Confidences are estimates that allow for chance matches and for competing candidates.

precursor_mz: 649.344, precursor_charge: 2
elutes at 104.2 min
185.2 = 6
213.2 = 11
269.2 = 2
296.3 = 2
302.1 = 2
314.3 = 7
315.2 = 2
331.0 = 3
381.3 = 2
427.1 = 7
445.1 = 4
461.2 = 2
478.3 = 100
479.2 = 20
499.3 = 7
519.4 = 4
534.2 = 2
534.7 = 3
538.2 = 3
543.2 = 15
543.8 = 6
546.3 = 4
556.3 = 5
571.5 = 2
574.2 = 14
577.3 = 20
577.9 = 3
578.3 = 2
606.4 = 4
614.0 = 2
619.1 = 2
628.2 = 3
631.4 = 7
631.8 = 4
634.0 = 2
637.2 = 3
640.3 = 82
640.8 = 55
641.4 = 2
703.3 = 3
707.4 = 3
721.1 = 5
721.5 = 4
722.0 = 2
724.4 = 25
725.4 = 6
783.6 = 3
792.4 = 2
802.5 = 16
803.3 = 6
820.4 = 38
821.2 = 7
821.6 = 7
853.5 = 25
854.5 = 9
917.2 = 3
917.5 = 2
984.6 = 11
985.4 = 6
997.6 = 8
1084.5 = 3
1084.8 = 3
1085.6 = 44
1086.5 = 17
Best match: VLTMEFVPSFK, 99%
Molecular formula: C62H96N12O16S
Theoretical neutral mass: 1296.6788 Da
Protein: ABC1 atypical kinase-like domain-containing protein (AB1Y20_015845, A0AB34JZP6)
Assignments:
- a2, 185.2
- b2, 213.2
- b3-H2O, 296.3
- b3, 314.3
- y3, 381.3
- y4-NH3, 461.2
- y4, 478.3
- y4 isotope, 479.2
- y9++, 543.2
- a5, 546.3
- b5-H2O, 556.3
- b5, 574.2
- y5, 577.3
- precursor-H2O++, 640.3
- y6-NH3, 707.4
- b6, 721.5
- y6, 724.4
- y6 isotope, 725.4
- a7, 792.4
- b7-H2O, 802.5
- b7-H2O isotope, 803.3
- b7, 820.4
- b7 isotope, 821.2
- y7, 853.5
- y7 isotope, 854.5
- b8, 917.5
- y8, 984.6
- y8 isotope, 985.4
- y9, 1085.6
- y9 isotope, 1086.5

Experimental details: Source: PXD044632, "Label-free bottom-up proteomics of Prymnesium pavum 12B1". The biological material was derived from Prymnesium parvum. Sample conditions: strain: 12B1; material: lyophilized cell pellet; extract: tryptic peptides (urea/SDS lysate). Proteolysis: trypsin. Fragment spectra were generated by CID and measured on Orbitrap Fusion. Fragment m/z values are accurate only to about 0.5.